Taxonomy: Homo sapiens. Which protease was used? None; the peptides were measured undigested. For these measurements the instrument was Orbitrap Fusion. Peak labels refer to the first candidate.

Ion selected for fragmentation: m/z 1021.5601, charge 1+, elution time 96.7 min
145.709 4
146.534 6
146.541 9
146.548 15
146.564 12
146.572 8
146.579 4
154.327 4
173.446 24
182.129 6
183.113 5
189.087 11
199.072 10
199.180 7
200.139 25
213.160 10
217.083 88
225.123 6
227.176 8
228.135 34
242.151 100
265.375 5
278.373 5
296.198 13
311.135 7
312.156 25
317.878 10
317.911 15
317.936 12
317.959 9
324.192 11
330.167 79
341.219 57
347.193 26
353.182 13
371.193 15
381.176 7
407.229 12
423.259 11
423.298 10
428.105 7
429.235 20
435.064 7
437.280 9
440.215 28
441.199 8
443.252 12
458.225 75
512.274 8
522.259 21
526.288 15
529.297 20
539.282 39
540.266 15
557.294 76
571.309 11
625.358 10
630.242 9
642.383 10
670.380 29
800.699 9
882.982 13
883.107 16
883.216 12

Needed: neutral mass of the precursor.
Applying (m/z − 1.00728) × 1 yields 1020.553 Da.

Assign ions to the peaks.
189.087 -> a2, 217.083 -> b2, 330.167 -> b3, 341.219 -> internal LQV, 353.182 -> internal ELQ-H2O, 371.193 -> internal ELQ, 440.215 -> b4-H2O, 441.199 -> b4-NH3, 458.225 -> b4, 529.297 -> a5, 539.282 -> b5-H2O, 540.266 -> b5-NH3, 557.294 -> b5, 642.383 -> a6, 670.380 -> b6

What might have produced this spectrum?
SELQVLLGY (prob. 98%)

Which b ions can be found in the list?
b2, b3, b4, b5 and b6.

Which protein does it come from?
E3 SUMO-protein ligase PIAS1 (PIAS1, O75925), residues 17 to 25.